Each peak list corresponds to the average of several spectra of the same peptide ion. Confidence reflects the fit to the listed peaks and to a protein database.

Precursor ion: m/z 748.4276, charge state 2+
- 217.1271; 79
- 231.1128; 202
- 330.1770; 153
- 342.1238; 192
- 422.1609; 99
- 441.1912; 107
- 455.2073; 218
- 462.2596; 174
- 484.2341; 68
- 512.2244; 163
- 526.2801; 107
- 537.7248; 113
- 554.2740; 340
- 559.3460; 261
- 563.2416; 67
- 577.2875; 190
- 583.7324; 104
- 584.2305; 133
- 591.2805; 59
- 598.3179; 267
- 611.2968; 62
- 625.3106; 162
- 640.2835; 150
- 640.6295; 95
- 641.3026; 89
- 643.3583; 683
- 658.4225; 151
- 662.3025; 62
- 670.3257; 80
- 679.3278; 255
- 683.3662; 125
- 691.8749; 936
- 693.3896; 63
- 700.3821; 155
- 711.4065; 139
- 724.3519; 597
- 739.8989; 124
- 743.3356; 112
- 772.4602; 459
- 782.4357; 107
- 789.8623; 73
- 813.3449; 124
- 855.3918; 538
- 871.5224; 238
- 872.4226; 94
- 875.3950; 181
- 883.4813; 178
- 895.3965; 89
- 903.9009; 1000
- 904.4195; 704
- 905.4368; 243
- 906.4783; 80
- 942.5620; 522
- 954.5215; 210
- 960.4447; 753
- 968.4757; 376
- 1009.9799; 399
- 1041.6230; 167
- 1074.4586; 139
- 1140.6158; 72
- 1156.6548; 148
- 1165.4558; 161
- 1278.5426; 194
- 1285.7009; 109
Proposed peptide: IPEDVAVNVALSLR [99%]
Mods: none | Molecular formula: C66H114N18O21 | Theoretical neutral mass: 1494.8406 Da | Intensity explained: 36% | Bonds covered: 9 of 13 | Order not fixed by the main ion series: A10-R14
Labelled peaks: [(342.12, "internal PED"), (441.19, "internal PEDV"), (455.21, "b4"), (512.22, "internal PEDVA"), (526.28, "a5"), (554.27, "b5"), (559.35, "y5"), (611.30, "internal PEDVAV"), (625.31, "b6"), (643.36, "y12²⁺"), (658.42, "y6"), (683.37, "y13-NH3²⁺"), (691.87, "y13²⁺"), (739.90, "prec-NH3²⁺"), (772.46, "y7"), (871.52, "y8"), (942.56, "y9"), (1041.62, "y10"), (1156.65, "y11"), (1285.70, "y12")]

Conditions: The sample was obtained from Zea mays. Precursor fragmentation: CID.